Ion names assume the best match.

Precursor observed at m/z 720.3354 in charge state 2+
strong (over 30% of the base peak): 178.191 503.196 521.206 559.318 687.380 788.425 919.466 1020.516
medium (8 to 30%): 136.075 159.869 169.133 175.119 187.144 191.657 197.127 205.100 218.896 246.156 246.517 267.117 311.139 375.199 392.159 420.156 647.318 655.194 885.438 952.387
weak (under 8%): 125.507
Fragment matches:
- 136.075: imm. Y
- 175.119: y(1)
- 246.156: y(2)
- 375.199: y(3)
- 392.159: a(3)
- 420.156: b(3)
- 503.196: b(4)-H2O
- 521.206: b(4)
- 559.318: y(5)
- 687.380: y(6)
- 788.425: y(7)
- 919.466: y(8)
- 952.387: b(8)
- 1020.516: y(9)
Peptide call: C(pyrocam)YLTMTQALEAR (prob. 0.70)

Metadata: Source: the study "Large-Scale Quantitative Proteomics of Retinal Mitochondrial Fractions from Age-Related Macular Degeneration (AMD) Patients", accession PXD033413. Biological source: Homo sapiens. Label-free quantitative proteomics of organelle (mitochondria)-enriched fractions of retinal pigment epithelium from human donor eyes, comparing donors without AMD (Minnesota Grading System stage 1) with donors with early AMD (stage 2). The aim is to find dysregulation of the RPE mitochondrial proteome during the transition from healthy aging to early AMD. Recorded for this sample: material: retinal pigment epithelium, organelle-enriched fraction; clinical group: early AMD (Minnesota Grading System stage 2). The digest was prepared with trypsin. Source instrument: Orbitrap Fusion Lumos.